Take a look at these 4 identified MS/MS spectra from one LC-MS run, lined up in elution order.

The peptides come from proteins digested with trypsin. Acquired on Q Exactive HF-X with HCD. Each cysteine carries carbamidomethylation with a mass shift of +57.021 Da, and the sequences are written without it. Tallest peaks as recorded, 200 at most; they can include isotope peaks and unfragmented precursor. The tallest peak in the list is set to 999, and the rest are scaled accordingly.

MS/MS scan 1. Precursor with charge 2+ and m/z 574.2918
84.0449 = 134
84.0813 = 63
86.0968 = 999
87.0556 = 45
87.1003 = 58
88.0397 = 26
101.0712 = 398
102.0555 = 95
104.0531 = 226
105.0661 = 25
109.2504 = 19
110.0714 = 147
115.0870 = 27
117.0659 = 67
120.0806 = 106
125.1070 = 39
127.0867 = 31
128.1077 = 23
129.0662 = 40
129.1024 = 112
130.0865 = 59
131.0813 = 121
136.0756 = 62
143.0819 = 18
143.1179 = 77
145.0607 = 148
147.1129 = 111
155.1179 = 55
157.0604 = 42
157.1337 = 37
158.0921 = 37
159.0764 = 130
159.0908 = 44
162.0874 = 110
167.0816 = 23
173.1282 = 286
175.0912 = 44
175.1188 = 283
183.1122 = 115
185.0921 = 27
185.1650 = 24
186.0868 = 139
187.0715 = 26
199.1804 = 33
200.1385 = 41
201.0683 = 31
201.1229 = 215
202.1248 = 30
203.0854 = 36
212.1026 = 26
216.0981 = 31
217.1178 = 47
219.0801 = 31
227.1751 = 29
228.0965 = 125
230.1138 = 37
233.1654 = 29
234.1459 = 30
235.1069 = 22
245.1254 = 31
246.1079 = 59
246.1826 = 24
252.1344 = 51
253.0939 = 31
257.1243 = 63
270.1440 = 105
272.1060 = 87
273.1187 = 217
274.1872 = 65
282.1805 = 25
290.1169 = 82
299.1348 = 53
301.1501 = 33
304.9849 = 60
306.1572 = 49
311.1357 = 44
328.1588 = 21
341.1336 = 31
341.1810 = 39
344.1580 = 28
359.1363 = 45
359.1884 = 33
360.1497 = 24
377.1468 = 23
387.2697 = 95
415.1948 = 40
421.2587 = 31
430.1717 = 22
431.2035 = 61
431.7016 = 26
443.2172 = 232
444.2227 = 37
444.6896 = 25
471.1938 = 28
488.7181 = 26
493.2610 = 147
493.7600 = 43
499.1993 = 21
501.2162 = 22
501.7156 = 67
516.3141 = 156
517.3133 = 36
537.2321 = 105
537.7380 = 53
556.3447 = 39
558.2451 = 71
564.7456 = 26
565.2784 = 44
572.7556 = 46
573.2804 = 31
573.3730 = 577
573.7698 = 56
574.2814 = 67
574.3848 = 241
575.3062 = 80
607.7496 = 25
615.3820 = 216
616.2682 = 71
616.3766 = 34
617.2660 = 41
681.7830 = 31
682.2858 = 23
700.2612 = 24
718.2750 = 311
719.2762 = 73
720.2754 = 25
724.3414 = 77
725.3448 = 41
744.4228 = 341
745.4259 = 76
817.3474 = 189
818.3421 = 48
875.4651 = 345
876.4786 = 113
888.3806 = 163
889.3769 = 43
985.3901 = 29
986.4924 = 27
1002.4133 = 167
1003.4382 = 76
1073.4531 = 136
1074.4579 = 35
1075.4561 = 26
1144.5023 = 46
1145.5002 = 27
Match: SGQMEVELVR
Estimated probability: 99%
Could also be: -
Mass error: -1.1 ppm
Explained intensity: 35%
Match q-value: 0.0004
Matched peaks: immonium E-H2O 84.0449 | immonium L/I 86.0968 | immonium L/I 13C 87.1003 | immonium Q 101.0712 | immonium E 102.0555 | immonium M 104.0531 | a2 117.0659 | b2 145.0607 | y1-NH3 158.0921 | y1 175.1188 | a3 245.1254 | b3 273.1187 | y2 274.1872 | y3 387.2697 | y8-H2O^2+ 493.2610 | y8-H2O^2+ 13C 493.7600 | y4 516.3141 | y4 13C 517.3133 | y5 615.3820 | y6 744.4228 | y6 13C 745.4259 | y7 875.4651 | y8-NH3 986.4924

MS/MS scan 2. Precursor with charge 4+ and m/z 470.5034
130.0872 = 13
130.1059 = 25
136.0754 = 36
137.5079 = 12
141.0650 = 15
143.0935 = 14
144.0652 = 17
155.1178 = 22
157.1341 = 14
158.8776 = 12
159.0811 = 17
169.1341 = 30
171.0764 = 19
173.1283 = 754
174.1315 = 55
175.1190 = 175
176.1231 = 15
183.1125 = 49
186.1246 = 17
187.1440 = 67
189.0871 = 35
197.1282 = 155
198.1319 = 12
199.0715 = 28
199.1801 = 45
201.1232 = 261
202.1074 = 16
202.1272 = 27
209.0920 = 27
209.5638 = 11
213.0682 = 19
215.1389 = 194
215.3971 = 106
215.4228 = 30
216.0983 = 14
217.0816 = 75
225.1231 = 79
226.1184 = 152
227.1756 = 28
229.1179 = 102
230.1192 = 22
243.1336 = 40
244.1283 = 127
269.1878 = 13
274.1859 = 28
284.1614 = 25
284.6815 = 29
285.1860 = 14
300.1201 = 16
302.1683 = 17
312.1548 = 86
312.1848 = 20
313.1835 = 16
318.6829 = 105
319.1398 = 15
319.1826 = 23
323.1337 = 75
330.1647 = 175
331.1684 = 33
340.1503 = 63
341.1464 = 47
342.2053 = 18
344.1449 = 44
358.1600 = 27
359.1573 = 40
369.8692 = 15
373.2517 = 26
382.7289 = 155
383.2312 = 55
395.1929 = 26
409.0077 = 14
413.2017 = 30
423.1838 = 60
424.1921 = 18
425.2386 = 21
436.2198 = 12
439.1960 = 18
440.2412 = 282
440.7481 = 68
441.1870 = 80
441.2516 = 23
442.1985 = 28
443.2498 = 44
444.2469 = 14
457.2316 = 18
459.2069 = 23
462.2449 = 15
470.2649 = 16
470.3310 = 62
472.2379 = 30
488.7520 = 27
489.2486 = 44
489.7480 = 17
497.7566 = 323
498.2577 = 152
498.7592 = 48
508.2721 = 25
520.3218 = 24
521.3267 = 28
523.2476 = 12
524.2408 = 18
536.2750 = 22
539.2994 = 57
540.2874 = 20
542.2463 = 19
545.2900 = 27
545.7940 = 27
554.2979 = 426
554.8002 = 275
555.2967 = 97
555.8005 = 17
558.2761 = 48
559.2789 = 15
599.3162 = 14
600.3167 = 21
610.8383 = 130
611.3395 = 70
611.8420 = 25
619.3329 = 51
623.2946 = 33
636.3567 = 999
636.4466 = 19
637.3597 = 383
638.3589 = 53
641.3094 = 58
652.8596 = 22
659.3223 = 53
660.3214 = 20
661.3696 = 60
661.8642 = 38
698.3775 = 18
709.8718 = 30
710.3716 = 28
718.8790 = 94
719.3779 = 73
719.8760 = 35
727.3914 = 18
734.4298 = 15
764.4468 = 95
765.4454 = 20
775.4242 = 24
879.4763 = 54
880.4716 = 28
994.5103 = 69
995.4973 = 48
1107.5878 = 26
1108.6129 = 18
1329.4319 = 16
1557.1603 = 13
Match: TVELDTLLDDKPVQHR
Estimated probability: 99%
Could also be: -
Mass error: -0.1 ppm
Explained intensity: 81%
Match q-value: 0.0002
Matched peaks: int. PV-CO 169.1341 | a2 173.1283 | a2 13C 174.1315 | y1 175.1190 | y1 13C 176.1231 | b2-H2O 183.1125 | int. TL-CO 187.1440 | int. DT-CO 189.0871 | int. PV 197.1282 | int. PV 13C 198.1319 | int. DT-H2O 199.0715 | int. LL-CO 199.1801 | b2 201.1232 | b2 13C 202.1272 | int. TL 215.1389 | int. DT 217.0816 | int. EL-H2O 225.1231 | int. LL 227.1756 | int. VE 229.1179 | int. VE 13C 230.1192 | int. EL 243.1336 | int. DK 244.1283 | a3 302.1683 | b3-H2O 312.1548 | y5^2+ 318.6829 | y5^2+ 13C 319.1826 | b3 330.1647 | b3 13C 331.1684 | int. ELD-H2O 340.1503 | int. LDD 344.1449 | int. ELD 358.1600 | int. DDK 359.1573 | y9^3+ 369.8692 | y6^2+ 382.7289 | y6^2+ 13C 383.2312 | b4-H2O 425.2386 | y3 440.2412 | b4 443.2498 | int. VELD 457.2316 | int. ELDT 459.2069 | int. PVQH 462.2449 | int. LDDK 472.2379 | y8-H2O^2+ 488.7520 | y8-NH3^2+ 489.2486 | y8-NH3^2+ 13C 489.7480 | y8^2+ 497.7566 | y8^2+ 13C 498.2577 | y8^2+ 13C2 498.7592 | y4 539.2994 | y9-H2O^2+ 545.2900 | y9-NH3^2+ 545.7940 | y9^2+ 554.2979 | y9^2+ 13C 554.8002 | y9^2+ 13C2 555.2967 | y9^2+ 13C3 555.8005 | b5 558.2761 | b5 13C 559.2789 | y10^2+ 610.8383 | y10^2+ 13C 611.3395 | y10^2+ 13C2 611.8420 | y5-NH3 619.3329 | y5 636.3567 | y5 13C 637.3597 | y5 13C2 638.3589 | b6-H2O 641.3094 | y11-NH3^2+ 652.8596 | b6 659.3223 | b6 13C 660.3214 | y11^2+ 661.3696 | y12-H2O^2+ 709.8718 | y12-H2O^2+ 13C 710.3716 | y12^2+ 718.8790 | y12^2+ 13C 719.3779 | y12^2+ 13C2 719.8760 | y6 764.4468 | y6 13C 765.4454 | y13^2+ 775.4242 | y7 879.4763 | y7 13C 880.4716 | y8 994.5103 | y9 1107.5878

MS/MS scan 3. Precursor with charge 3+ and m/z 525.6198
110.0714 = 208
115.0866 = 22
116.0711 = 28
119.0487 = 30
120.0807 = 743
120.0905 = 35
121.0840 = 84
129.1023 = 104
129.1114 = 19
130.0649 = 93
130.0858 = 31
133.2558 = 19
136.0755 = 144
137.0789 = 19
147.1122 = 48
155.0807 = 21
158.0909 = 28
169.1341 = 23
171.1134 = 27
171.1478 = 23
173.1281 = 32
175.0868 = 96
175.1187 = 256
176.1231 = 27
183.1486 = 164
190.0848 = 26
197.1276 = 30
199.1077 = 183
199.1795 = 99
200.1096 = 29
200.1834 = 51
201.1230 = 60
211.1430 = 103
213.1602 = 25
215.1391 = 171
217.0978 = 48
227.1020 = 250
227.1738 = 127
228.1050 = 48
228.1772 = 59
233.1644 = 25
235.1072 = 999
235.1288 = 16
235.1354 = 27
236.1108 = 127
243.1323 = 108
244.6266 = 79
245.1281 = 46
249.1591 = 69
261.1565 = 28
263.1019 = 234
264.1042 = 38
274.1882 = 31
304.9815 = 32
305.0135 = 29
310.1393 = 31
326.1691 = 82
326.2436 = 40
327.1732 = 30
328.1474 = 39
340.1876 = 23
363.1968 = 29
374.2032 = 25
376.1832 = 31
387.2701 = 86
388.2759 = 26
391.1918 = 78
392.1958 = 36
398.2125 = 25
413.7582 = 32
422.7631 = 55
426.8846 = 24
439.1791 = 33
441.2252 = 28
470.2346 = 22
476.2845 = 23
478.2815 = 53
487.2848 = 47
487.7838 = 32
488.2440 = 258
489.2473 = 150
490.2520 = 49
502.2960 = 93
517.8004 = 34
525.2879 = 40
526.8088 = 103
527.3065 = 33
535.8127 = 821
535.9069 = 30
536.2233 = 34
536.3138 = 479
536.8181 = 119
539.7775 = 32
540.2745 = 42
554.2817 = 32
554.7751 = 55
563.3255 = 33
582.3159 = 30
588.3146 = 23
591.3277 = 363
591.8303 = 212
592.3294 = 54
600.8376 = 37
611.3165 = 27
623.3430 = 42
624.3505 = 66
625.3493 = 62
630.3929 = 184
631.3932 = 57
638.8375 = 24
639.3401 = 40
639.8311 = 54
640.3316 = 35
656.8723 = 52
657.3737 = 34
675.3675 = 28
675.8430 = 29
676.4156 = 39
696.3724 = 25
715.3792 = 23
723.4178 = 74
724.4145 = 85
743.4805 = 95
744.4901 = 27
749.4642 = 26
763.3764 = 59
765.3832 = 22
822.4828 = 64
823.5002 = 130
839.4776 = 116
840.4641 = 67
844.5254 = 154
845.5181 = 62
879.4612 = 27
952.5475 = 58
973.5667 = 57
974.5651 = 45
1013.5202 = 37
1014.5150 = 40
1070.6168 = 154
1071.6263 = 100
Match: DFLEPETIKDLVR
Estimated probability: 99%
Could also be: -
Mass error: +1.5 ppm
Explained intensity: 59%
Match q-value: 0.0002
Matched peaks: immonium F 120.0807 | immonium F 13C 121.0840 | immonium R 129.1114 | y1-NH3 158.0909 | y1 175.1187 | y1 13C 176.1231 | int. TI-H2O 197.1276 | int. EP-CO 199.1077 | int. EP-CO 13C 200.1096 | int. LV 213.1602 | int. TI 215.1391 | int. EP 227.1020 | int. EP 13C 228.1050 | int. FL-CO 233.1644 | a2 235.1072 | a2 13C 236.1108 | int. LE 243.1323 | int. FL 261.1565 | b2 263.1019 | b2 13C 264.1042 | y2 274.1882 | int. PET-H2O 310.1393 | int. PET 328.1474 | int. LEP 340.1876 | b3 376.1832 | y3 387.2701 | y3 13C 388.2759 | y7-H2O^2+ 413.7582 | y7^2+ 422.7631 | y8-H2O^2+ 478.2815 | y8^2+ 487.2848 | y8^2+ 13C 487.7838 | y4 502.2960 | y9^2+ 535.8127 | y9^2+ 13C 536.3138 | y9^2+ 13C2 536.8181 | y10-H2O^2+ 591.3277 | y10-H2O^2+ 13C 591.8303 | y10-H2O^2+ 13C2 592.3294 | y5 630.3929 | y5 13C 631.3932 | y11^2+ 656.8723 | y11^2+ 13C 657.3737 | y6 743.4805 | y6 13C 744.4901 | y7 844.5254 | y8 973.5667 | y8 13C 974.5651 | y9 1070.6168 | y9 13C 1071.6263

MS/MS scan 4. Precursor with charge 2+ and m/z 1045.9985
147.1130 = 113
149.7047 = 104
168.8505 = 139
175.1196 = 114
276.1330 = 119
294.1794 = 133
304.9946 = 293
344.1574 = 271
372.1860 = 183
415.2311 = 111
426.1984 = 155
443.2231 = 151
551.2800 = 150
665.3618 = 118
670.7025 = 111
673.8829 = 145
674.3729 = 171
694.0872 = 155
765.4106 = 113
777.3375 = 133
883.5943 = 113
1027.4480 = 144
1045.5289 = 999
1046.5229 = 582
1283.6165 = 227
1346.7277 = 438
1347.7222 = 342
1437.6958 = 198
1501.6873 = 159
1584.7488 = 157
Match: AASNVFAM[Oxidation]FDQQTIQEFK
Estimated probability: 90%
Could also be: -
Mass error: +2.2 ppm
Explained intensity: 31%
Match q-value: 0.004
Matched peaks: y1 147.1130 | y2 294.1794 | b4 344.1574 | int. ASNV 372.1860 | a5 415.2311 | b5-NH3 426.1984 | b5 443.2231 | y4 551.2800 | y6 765.4106 | y10 1283.6165 | y12-CH4SO 1437.6958 | y12 1501.6873